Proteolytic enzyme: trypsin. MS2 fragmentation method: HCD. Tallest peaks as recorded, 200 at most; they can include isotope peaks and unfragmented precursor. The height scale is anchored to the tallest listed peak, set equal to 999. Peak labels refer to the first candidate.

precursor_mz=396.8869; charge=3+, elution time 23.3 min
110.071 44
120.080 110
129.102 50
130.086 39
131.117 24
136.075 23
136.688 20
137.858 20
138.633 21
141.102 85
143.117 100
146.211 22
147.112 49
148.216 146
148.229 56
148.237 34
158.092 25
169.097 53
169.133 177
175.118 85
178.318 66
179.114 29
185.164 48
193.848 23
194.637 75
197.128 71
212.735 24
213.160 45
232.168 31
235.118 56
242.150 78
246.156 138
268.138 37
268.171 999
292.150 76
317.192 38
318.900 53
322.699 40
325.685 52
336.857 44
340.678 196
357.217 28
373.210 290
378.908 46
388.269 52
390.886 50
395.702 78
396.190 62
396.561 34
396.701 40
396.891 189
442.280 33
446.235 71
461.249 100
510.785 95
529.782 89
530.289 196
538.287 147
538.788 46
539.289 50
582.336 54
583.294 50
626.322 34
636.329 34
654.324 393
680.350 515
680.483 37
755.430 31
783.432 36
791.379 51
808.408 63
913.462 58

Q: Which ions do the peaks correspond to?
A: 175.12 [y1 +R], 246.16 [y2 +A], 317.19 [y3 +A], 446.24 [y4 +E], 583.29 [y5 +H], 292.15 [y5(2+)], 680.35 [y6 +P], 340.68 [y6(2+)], 808.41 [y7 +Q], 461.25 [y8(2+) +L], 510.79 [y9(2+) +V], 373.21 [y10(3+) +P], 169.10 [b2 +AP], 268.17 [b3 +V], 158.09 [y1-NH3], 791.38 [y7-NH3], 141.10 [a2], 390.89 [precursor-H2O(3+)], 169.13 [PV-CO internal], 185.16 [VL-CO internal], 197.13 [PV internal], 213.16 [VL internal], 235.12 [PH internal], 242.15 [LQ internal], 110.07 [imm H]

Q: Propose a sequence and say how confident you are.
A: APVLQPHEAAR (99%)